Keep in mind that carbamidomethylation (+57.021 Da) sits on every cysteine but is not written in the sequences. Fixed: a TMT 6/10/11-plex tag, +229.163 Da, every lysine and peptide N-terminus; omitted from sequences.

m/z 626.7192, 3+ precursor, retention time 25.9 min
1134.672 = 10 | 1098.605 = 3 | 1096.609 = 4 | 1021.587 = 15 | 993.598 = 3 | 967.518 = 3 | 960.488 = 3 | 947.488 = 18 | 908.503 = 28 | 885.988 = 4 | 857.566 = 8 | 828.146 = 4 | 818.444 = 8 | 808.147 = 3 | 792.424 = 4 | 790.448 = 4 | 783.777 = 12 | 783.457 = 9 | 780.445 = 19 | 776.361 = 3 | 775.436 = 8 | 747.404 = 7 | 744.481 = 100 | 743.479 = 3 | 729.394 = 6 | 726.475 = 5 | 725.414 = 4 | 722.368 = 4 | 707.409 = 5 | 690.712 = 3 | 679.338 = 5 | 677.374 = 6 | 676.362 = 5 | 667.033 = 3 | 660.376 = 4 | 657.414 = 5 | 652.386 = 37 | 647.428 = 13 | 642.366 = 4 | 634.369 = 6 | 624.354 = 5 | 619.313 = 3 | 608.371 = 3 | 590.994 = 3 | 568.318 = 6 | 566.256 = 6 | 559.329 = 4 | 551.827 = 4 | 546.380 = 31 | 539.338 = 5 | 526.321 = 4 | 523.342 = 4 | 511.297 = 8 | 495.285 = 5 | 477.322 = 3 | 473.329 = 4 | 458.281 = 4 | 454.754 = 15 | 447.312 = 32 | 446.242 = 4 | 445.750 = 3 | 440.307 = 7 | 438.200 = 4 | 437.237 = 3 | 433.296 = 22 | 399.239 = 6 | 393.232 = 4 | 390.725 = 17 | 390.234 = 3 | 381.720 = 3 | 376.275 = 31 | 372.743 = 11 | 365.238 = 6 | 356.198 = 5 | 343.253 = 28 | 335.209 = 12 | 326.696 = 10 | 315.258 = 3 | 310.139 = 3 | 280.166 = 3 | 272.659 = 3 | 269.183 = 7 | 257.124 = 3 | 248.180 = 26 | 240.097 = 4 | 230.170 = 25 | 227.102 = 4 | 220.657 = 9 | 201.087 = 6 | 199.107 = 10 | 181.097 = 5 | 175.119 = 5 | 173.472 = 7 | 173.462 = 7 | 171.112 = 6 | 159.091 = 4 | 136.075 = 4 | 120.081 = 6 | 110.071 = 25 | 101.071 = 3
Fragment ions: 101.07 Q immonium, 171.11 int(VA), 181.10 int(PT-18), 199.11 int(PT), 230.17 intact tag, 257.12 int(QQ), 310.14 int(PPD), 315.26 a1, 343.25 b1, 372.74 y5^2, 376.28 y1, 438.20 int(PPDQ), 440.31 b2, 447.31 y2, 546.38 y3, 566.26 int(PPDQQ), 634.37 b4-18, 647.43 y4, 652.39 b4, 679.34 int(PPDQQL), 726.48 y5-18, 744.48 y5, 780.45 b5, 857.57 y6, 908.50 b6, 993.60 a7, 1021.59 b7, 1134.67 b8
Likeliest peptide: LPPDQQLLPTVAK (99%)
Modified residues: only the fixed ones | Mass error: -1.8 ppm | Cleavages seen: 11 of 12 | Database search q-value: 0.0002 | Source protein: TeaA receptor TeaR (CTHT_0068370, G0SH19) | Protein positions: 346-358 | Organism: Chaetomium thermophilum | Neutral mass: 1877.136 Da | Order taken from the database: P3-D4

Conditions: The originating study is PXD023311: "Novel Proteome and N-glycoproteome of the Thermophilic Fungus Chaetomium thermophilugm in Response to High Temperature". The sample was prepared from Thermochaetoides thermophila. Conditions of this sample: strain: CGMCC 3.17990; material: mycelium; medium: CCM medium; time: 3 days growth; temperature: 30, 50 and 55 °C mixed in one TMT set; fraction: 15. For digestion, trypsin was used. Precursors were fragmented using HCD; instrument: Q Exactive Plus.